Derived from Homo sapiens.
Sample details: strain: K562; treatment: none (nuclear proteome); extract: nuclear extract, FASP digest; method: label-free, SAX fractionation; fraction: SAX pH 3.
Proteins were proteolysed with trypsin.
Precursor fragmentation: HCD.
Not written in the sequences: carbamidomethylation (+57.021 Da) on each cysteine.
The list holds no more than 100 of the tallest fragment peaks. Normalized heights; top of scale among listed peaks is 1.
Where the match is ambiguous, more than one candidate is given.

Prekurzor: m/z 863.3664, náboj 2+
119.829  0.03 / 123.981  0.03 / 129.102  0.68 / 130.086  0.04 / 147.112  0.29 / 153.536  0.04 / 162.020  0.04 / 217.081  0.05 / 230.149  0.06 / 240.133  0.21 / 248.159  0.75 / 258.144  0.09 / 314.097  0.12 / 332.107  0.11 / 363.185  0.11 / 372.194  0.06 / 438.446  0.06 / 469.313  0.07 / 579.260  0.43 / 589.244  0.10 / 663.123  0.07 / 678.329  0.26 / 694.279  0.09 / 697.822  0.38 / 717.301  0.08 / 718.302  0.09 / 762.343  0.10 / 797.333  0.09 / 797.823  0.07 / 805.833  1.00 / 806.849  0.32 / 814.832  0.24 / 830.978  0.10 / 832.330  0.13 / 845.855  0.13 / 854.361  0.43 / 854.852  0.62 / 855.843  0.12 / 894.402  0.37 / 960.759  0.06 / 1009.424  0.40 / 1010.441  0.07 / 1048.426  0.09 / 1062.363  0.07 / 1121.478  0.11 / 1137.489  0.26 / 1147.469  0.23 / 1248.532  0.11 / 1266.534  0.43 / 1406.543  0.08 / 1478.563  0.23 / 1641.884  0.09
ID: N[Deamidated]SEKEQDSEVSEDTK
Estimated confidence: very high, 99%
Not ruled out: nothing close
PTMs: deamidation on N1
Elemental formula: C67H108N18O35
Matched intensity: 69%
Bonds covered: 11 of 14
Protein match: SWI/SNF complex subunit SMARCC1 (SMARCC1, Q92922)
Residues: 815-829
Fragment annotation: {"129.102": "y1-H2O", "130.086": "y1-NH3", "147.112": "y1", "217.081": "internal SE", "230.149": "y2-H2O", "240.133": "internal EK-H2O", "248.159": "y2", "258.144": "internal EK", "314.097": "b3-H2O", "332.107": "b3", "363.185": "y3", "579.260": "y5", "589.244": "b5", "678.329": "y6", "697.822": "y12++", "717.301": "b6", "762.343": "y13++", "797.333": "y14-NH3++", "832.330": "b7", "854.361": "prec-H2O++", "854.852": "prec-NH3++", "894.402": "y8", "1009.424": "y9", "1137.489": "y10", "1147.469": "b10", "1248.532": "y11-H2O", "1266.534": "y11", "1478.563": "b13"}